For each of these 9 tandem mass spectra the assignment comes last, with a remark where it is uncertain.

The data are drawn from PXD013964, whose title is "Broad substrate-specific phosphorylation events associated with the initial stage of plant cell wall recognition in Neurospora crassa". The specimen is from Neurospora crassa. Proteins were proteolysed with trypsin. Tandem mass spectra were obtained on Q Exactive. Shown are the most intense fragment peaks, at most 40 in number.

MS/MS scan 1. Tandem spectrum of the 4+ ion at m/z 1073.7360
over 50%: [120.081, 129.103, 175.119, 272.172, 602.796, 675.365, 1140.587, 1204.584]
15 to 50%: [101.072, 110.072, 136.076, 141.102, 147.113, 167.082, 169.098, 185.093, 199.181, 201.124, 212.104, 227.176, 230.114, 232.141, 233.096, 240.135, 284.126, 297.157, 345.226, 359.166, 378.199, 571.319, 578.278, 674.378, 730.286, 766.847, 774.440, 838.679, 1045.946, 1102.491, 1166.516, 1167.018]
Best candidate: RSDS(+79.97)DAASRGPPTHDENGEEIQTQNISIPADM(+15.99)VGC(+57.02)IIGR selected as M+2
Confidence in the match: 55%
Competing matches: RSDSDAAS(+79.97)RGPPTHDENGEEIQTQNISIPADM(+15.99)VGC(+57.02)IIGR selected as M+2 (prob. 15%); RSDSDAASRGPPT(+79.97)HDENGEEIQTQNISIPADM(+15.99)VGC(+57.02)IIGR selected as M+2 (prob. 10%); RS(+79.97)DSDAASRGPPTHDENGEEIQTQNISIPADM(+15.99)VGC(+57.02)IIGR selected as M+2 (prob. 5%); none of these (prob. 15%)
Positional isomers that this scan does not fully resolve.
Observed mass: 4290.915 Da (M+2 peak)
Fragment ions (first sequence): imm Q at 101.072 | imm H at 110.072 | y1 at 175.119 | internal AAS-H2O at 212.104 | internal AAS at 230.114 | y2 at 232.141 | internal PAD at 284.126 | y3 at 345.226 | b3 at 359.166 | y11++ at 602.796 | y6 at 675.365 | b20+++ at 730.286 | b15-H3PO4++ at 766.847 | y7 at 774.440 | b20-H3PO4++ at 1045.946 | b21-H3PO4++ at 1102.491 | y11-CH4SO at 1140.587 | b22-H3PO4++ at 1166.516 | b22-H3PO4++ isotope at 1167.018 | y11 at 1204.584

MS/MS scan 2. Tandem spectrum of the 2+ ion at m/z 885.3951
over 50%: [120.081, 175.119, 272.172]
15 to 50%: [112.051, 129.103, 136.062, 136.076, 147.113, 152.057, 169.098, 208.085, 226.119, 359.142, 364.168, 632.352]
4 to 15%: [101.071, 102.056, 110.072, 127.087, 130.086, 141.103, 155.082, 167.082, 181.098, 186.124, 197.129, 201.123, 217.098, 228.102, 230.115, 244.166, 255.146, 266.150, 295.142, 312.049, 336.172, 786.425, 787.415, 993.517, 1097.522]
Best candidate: FS(+79.97)FANEGQTTTATSVK selected as M+1
Confidence in the match: 50%
Competing matches: FSFANEGQTTTAT(+79.97)SVK selected as M+1 (prob. 10%); FSFANEGQTTTATS(+79.97)VK selected as M+1 (prob. 10%); FSFANEGQTTT(+79.97)ATSVK selected as M+1 (prob. 5%); none of these (prob. 25%)
Positional isomers that this scan does not fully resolve.
Observed mass: 1768.776 Da (M+1 peak)
Fragment ions (first sequence): imm Q at 101.071 | imm E at 102.056 | imm F at 120.081 | y1-H2O at 129.103 | y1-NH3 at 130.086 | y1 at 147.113 | b2-H3PO4 at 217.098 | b3-H3PO4 at 364.168 | y10 at 993.517

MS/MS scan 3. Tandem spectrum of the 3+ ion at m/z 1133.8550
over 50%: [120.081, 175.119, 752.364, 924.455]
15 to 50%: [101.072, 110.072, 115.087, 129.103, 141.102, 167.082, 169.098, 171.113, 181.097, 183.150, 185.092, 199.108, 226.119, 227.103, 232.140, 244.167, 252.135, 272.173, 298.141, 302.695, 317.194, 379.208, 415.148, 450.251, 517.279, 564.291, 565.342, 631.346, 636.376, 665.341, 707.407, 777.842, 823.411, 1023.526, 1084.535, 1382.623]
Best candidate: LS(+79.97)PTLAAAQLQLGPSDDEGADDEVTASTNAFGR selected as M+2
Confidence in the match: 70%
Competing matches: LSPT(+79.97)LAAAQLQLGPSDDEGADDEVTASTNAFGR selected as M+2 (prob. 15%)
Positional isomers that this scan does not fully resolve.
Observed mass: 3398.543 Da (M+2 peak)
Fragment ions (first sequence): imm Q at 101.072 | imm F at 120.081 | internal PS-H2O at 167.082 | internal LG at 171.113 | y1 at 175.119 | internal PT-H2O at 181.097 | internal PS at 185.092 | internal PT at 199.108 | y2 at 232.140 | y3 at 379.208 | internal PSDD at 415.148 | y4 at 450.251 | y5 at 564.291 | b6-H3PO4 at 565.342 | b7-H3PO4 at 636.376 | y6 at 665.341 | b8-H3PO4 at 707.407 | y7 at 752.364 | y8 at 823.411 | y9 at 924.455 | y10 at 1023.526 | y13 at 1382.623

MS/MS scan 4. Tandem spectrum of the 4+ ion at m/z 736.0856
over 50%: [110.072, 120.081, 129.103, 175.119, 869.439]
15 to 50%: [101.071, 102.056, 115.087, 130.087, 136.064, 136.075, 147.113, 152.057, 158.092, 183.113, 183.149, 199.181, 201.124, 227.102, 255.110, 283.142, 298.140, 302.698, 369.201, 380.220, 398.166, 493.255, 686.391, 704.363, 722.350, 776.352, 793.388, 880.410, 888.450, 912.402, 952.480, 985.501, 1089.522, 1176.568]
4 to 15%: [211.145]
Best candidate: NAS(+79.97)LGPEAALLPGQDWSHM(+15.99)PQFQGHR selected as M+1
Confidence in the match: 85%
Competing matches: none of these (prob. 15%)
Modified residues: phosphorylation on S3 and oxidation on M19 | Backbone bonds with an ion: 4 of 25 | Observed mass: 2940.313 Da (M+1 peak) | Order taken from the database: N1-L11, P12-M19, P20-Q23, G24-H25
Fragment ions: imm Q at 101.071 | imm E at 102.056 | imm H at 110.072 | imm F at 120.081 | a2 at 158.092 | y1 at 175.119 | b3-H3PO4 at 255.110 | internal PGQ at 283.142 | internal PEA at 298.140 | y3 at 369.201 | internal PGQD at 398.166 | b8-H3PO4 at 722.350 | b9-H3PO4 at 793.388 | y7 at 869.439 | y15-CH4SO++ at 880.410 | y15++ at 912.402 | y8-CH4SO at 952.480 | y10-CH4SO at 1176.568

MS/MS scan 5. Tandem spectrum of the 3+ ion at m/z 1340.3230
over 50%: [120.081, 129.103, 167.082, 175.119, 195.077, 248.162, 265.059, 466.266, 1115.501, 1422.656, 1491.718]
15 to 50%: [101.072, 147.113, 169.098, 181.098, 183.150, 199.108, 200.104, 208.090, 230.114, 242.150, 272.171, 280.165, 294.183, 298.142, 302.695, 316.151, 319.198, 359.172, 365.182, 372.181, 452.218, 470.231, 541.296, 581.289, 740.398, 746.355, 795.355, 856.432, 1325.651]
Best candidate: ESVLQSGTLEELPTITQAQVFGVPS(+79.97)PIGSDQFDFATK selected as M+2
Confidence in the match: 85%
Competing matches: none of these (prob. 15%)
Modified residues: phosphorylation on S25 | Backbone bonds with an ion: 10 of 36 | Observed mass: 4017.947 Da (M+2 peak) | Order taken from the database: E1-V3, L4-V23, P24-S25, P26-I27, G28-D30, Q31-F32
Fragment ions: imm Q at 101.072 | imm F at 120.081 | y1-H2O at 129.103 | y1 at 147.113 | y2 at 248.162 | b3-H2O at 298.142 | b3 at 316.151 | y3 at 319.198 | y4 at 466.266 | internal PTITQ at 541.296 | y5 at 581.289 | y14-H3PO4++ at 746.355 | y14++ at 795.355 | y7 at 856.432 | y10 at 1115.501 | y12 at 1325.651 | y14-H3PO4 at 1491.718

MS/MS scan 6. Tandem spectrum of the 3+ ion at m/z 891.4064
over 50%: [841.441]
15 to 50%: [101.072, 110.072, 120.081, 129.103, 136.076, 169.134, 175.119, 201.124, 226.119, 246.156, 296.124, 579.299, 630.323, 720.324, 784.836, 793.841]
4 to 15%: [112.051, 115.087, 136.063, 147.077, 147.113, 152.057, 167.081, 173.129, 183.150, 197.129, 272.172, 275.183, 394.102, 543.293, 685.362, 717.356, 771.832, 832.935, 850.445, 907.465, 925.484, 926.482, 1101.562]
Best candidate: no peptide assigned
Observed mass: 2671.197 Da

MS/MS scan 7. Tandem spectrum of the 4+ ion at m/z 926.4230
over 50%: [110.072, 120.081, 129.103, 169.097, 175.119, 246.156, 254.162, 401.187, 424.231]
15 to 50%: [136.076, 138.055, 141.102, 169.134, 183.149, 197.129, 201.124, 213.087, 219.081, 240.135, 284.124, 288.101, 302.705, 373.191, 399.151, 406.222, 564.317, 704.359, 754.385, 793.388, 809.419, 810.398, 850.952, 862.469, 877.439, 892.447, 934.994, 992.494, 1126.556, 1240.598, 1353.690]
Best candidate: RPST(+79.97)PGGRPIPM(+15.99)TVVEET(+79.97)PDSTGAVTHHEIEAR selected as M+2
Confidence in the match: 30%
Competing matches: RPST(+79.97)PGGRPIPM(+15.99)T(+79.97)VVEETPDSTGAVTHHEIEAR selected as M+2 (prob. 25%); RPS(+79.97)TPGGRPIPM(+15.99)TVVEET(+79.97)PDSTGAVTHHEIEAR selected as M+2 (prob. 15%); RPS(+79.97)TPGGRPIPM(+15.99)T(+79.97)VVEETPDSTGAVTHHEIEAR selected as M+2 (prob. 10%); none of these (prob. 20%)
Positional isomers that this scan does not fully resolve.
Observed mass: 3701.663 Da (M+2 peak)
Fragment ions (first sequence): imm H at 110.072 | y1 at 175.119 | y2 at 246.156 | b2 at 254.162 | b4-H3PO4 at 424.231 | y13++ at 704.359 | y6 at 754.385 | y15++ at 810.398 | b16-H2O++ at 877.439 | y8 at 992.494

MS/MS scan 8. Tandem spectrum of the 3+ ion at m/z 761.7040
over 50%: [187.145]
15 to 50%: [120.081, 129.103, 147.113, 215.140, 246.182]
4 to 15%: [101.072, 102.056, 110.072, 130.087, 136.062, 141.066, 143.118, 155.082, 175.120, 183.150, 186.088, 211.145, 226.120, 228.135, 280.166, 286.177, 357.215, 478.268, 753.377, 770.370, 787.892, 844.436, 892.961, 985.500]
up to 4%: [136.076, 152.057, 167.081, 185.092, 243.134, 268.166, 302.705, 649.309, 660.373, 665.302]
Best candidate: TLANPLS(+79.97)PTFREEEELEVK selected as M+1
Confidence in the match: 90%
Competing matches: nothing close
Modified residues: phosphorylation on S7 | Backbone bonds with an ion: 5 of 18 | Observed mass: 2282.090 Da (M+1 peak) | Order taken from the database: T1-L2, N4-S7, P8-E17
Fragment ions: imm E at 102.056 | imm F at 120.081 | y1-H2O at 129.103 | y1-NH3 at 130.087 | y1 at 147.113 | internal PL-CO at 183.150 | internal AN at 186.088 | a2 at 187.145 | internal PL at 211.145 | b2 at 215.140 | internal EL at 243.134 | y2 at 246.182 | b3-H2O at 268.166 | b3 at 286.177 | y3-H2O at 357.215 | y12++ at 753.377 | y13-H3PO4++ at 787.892 | y14-H3PO4++ at 844.436 | y15-H3PO4++ at 892.961 | y17-H3PO4++ at 985.500

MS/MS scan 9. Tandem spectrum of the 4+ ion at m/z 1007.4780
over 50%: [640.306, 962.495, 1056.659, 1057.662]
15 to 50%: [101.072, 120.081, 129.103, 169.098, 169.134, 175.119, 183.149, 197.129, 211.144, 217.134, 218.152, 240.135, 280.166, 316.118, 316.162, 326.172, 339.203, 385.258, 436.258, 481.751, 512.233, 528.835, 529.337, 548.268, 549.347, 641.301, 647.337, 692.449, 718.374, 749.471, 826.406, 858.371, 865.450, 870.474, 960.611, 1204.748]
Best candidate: TGQSATSNRPM(+15.99)S(+79.97)PASITSQSKPAAVPVEADPFAVNTDAK selected as M+2
Confidence in the match: 20%
Competing matches: TGQSATSN(+0.98)RPM(+15.99)S(+79.97)PASITSQSKPAAVPVEADPFAVNTDAK selected as M+1 (prob. 10%); TGQS(+79.97)ATSNRPM(+15.99)SPASITSQSKPAAVPVEADPFAVNTDAK selected as M+2 (prob. 5%); none of these (prob. 65%)
Observed mass: 4025.883 Da (M+2 peak)
Fragment ions (first sequence): imm Q at 101.072 | imm F at 120.081 | y1-H2O at 129.103 | y2 at 218.152 | y9++ at 481.751 | y5 at 548.268 | y6 at 647.337 | y7 at 718.374 | y8 at 865.450 | y9 at 962.495